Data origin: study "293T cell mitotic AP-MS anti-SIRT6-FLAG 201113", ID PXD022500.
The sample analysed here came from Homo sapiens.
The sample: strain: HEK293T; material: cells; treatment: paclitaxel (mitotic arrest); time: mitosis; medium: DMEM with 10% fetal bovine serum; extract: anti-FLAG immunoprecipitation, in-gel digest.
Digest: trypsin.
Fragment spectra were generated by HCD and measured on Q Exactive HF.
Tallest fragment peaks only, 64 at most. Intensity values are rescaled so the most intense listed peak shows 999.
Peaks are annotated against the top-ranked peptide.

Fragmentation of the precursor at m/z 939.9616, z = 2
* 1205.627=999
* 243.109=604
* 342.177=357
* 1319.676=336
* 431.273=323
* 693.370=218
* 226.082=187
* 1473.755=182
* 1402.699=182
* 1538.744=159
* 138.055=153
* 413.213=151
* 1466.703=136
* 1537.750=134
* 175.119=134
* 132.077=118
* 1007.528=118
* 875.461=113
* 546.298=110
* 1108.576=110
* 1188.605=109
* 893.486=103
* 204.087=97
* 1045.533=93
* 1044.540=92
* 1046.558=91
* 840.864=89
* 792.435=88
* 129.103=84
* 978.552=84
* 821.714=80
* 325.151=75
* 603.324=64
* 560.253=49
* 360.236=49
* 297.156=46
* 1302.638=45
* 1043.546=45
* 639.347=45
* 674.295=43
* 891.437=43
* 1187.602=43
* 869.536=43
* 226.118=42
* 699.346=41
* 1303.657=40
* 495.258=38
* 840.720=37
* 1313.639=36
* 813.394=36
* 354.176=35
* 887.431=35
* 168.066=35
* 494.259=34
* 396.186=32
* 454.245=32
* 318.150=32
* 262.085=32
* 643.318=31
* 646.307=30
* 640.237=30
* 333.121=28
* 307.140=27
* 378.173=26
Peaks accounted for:
* 175.119 = y1
* 226.082 = b2-NH3
* 243.109 = b2
* 262.085 = internal-M(+15.99)N
* 318.150 = internal-VAM(+15.99)
* 325.151 = b3-NH3
* 333.121 = internal-AM(+15.99)N
* 342.177 = b3
* 360.236 = y2
* 396.186 = b4-NH3
* 413.213 = b4
* 431.273 = y3
* 495.258 = y8-H2O^2
* 546.298 = y4
* 560.253 = b5
* 603.324 = y10^2
* 674.295 = b6
* 693.370 = y5
* 792.435 = y6
* 893.486 = y7
* 1007.528 = y8
* 1108.576 = y9
* 1188.605 = y10-NH3
* 1205.627 = y10
* 1302.638 = y11-NH3
* 1319.676 = y11
* 1466.703 = y12
* 1473.755 = y13-CH4SO
* 1537.750 = y13
* 1538.744 = y13 isotope
Assignment: NQVAM(+15.99)NPTNTVFDAK(+57.02)R (confidence 0.90)
Elemental formula: C78H127N25O27S
Mass error: +1.7 ppm
Matched intensity: 71%
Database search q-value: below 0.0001
Species: Homo sapiens
Order taken from the database: N1-Q2